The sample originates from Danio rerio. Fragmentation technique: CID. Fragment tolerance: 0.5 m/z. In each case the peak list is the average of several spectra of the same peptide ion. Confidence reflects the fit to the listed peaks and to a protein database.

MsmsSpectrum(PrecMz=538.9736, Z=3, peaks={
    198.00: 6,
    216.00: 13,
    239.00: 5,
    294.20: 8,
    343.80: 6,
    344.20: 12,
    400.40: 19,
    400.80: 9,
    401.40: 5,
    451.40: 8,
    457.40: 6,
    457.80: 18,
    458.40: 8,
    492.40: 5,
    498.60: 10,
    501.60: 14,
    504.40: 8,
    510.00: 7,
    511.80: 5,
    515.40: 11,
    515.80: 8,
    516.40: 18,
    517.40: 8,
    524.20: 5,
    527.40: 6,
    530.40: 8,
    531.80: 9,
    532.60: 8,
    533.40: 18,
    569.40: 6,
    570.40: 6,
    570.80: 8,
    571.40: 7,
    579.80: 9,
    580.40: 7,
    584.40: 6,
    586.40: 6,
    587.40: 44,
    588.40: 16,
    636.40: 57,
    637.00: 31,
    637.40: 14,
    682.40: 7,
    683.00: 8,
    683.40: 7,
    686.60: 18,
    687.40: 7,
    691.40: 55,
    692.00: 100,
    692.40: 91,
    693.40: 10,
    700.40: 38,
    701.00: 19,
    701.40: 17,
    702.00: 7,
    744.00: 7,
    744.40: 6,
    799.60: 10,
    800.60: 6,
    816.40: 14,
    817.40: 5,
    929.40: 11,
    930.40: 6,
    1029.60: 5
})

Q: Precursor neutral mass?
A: Multiplying (m/z − 1.00728) by 3 gives a neutral mass of 1613.899 Da.

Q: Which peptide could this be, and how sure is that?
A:
* SKQLEDDLVALQKK 99%

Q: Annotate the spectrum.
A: 516.40 is y4, 587.40 is y5, 686.60 is y6, 799.60 is y7, 400.40 is y7 2+, 457.80 is y8 2+, 1029.60 is y9, 515.40 is y9 2+, 579.80 is y10 2+, 636.40 is y11 2+, 700.40 is y12 2+, 344.20 is b3, 457.40 is b4, 586.40 is b5, 816.40 is b7, 929.40 is b8, 570.40 is y5-NH3, 570.80 is y10-H2O 2+, 691.40 is y12-H2O 2+, 517.40 is y4 iso1, 588.40 is y5 iso1, 687.40 is y6 iso1, 800.60 is y7 iso1, 817.40 is b7 iso1, 930.40 is b8 iso1

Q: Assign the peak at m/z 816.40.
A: Ion: b7. m/z: 816.40. Corresponds to the first 7 residues (SKQLEDD), charge 1+.